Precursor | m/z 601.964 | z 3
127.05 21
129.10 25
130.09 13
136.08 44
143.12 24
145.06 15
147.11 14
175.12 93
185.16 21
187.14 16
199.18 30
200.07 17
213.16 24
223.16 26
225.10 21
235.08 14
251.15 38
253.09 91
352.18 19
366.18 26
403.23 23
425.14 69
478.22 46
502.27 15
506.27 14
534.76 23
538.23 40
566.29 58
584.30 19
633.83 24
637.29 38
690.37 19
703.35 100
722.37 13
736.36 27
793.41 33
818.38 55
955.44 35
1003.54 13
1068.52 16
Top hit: (+57.02)-DDHLVVLHDHYLDR, 60% / DDH(+57.02)LVVLHDHYLDR, 10%
The fragments leave the site open.
Peaks accounted for (first sequence): 136.08 Y immonium, 145.06 a1, 175.12 y1, 185.16 internal LV-CO, 213.16 internal LV, 223.16 internal HL-CO, 225.10 internal DH-CO, 251.15 internal HL, 253.09 internal DH, 352.18 y5^2+, 366.18 internal DHL, 403.23 y3, 425.14 b3, 478.22 y7^2+, 506.27 y12^3+, 534.76 y8^2+, 538.23 b4, 566.29 y4, 584.30 y9^2+, 633.83 y10^2+, 637.29 b5, 690.37 y11^2+, 703.35 y5, 736.36 b6, 818.38 y6, 955.44 y7, 1068.52 y8

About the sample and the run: Origin (species): Escherichia coli. The enzyme used for digestion was trypsin. Instrument: Q Exactive; fragmentation: HCD.